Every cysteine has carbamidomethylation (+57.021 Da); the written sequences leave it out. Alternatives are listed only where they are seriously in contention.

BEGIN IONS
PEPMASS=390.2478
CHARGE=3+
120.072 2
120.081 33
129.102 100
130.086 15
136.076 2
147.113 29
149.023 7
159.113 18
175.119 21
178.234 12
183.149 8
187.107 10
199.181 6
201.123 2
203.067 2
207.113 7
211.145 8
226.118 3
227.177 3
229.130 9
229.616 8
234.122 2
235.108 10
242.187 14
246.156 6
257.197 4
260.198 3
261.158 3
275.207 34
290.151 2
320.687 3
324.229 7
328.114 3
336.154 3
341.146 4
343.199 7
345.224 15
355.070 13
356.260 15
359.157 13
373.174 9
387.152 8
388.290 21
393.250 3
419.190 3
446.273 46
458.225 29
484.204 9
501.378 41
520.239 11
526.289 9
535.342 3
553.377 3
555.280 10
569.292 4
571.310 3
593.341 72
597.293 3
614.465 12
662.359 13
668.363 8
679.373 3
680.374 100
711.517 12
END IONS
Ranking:
  VKDDPILLKK - 0.50
  VKDDPLLLKK - 0.50
Mass alone cannot separate the I and L versions.
Neutral mass: 1167.722 Da
Fragment annotation, taking the likeliest candidate: 129.102 y1-H2O, 130.086 y1-NH3, 147.113 y1, 211.145 b2-NH3, 229.616 b4^2, 257.197 y2-H2O, 275.207 y2, 324.229 int. PIL, 328.114 int. DDP, 343.199 b3, 356.260 y6^2, 359.157 int. KDD, 388.290 y3, 458.225 b4, 501.378 y4, 535.342 y9^2, 555.280 b5, 614.465 y5, 668.363 b6, 711.517 y6

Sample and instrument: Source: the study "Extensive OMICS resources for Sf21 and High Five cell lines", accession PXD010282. The study's record names Spodoptera frugiperda and Trichoplusia ni. Cleaved with trypsin. Multiply charged fragments may be listed at their singly charged m/z, since the data were charge-deconvoluted.